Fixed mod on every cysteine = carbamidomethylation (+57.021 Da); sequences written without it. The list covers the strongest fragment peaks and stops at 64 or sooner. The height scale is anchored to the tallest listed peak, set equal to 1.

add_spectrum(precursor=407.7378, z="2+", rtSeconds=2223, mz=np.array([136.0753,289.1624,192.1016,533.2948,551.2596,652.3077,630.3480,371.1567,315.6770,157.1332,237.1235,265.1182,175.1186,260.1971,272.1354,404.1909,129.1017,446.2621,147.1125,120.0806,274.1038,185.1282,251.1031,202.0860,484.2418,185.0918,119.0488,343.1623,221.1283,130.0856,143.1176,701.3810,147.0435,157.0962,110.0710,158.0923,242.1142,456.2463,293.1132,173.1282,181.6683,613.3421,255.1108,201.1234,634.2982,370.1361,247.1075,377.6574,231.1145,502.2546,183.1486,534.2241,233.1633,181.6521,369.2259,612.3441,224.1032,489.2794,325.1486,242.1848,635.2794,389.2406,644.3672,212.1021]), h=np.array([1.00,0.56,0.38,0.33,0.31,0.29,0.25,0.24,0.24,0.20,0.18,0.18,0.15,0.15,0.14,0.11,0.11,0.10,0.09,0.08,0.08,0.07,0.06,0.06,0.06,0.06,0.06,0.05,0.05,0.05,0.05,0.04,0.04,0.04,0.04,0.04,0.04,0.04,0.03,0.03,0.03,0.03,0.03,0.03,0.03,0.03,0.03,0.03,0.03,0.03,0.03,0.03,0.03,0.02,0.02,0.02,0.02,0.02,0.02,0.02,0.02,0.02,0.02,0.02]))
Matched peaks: [(129.1017, "y1-H2O"), (130.0856, "y1-NH3"), (147.1125, "y1"), (157.1332, "a2"), (185.1282, "b2"), (224.1032, "int PSG-H2O"), (242.1142, "int PSG"), (242.1848, "y2-H2O"), (260.1971, "y2"), (274.1038, "int SGE"), (315.6770, "y6²⁺"), (371.1567, "int PSGE"), (389.2406, "y3"), (446.2621, "y4"), (484.2418, "int PSGEL"), (533.2948, "y5"), (612.3441, "y6-H2O"), (630.3480, "y6"), (701.3810, "y7")]
Proposed sequence: LAPSGELK [firm, 99%]
Mods: none
Explained intensity: 32%
Cleavages seen: 7 of 7
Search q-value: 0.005
Protein's organism: Mycobacterium tuberculosis
Peptide ends: one end was not made by the enzyme
Order not fixed by the main ion series: none

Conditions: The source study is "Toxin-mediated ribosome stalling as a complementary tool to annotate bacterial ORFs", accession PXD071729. This one is from Mycobacterium tuberculosis H37Rv. Proteolysis was carried out with trypsin. Mass spectrometer used: Orbitrap Eclipse.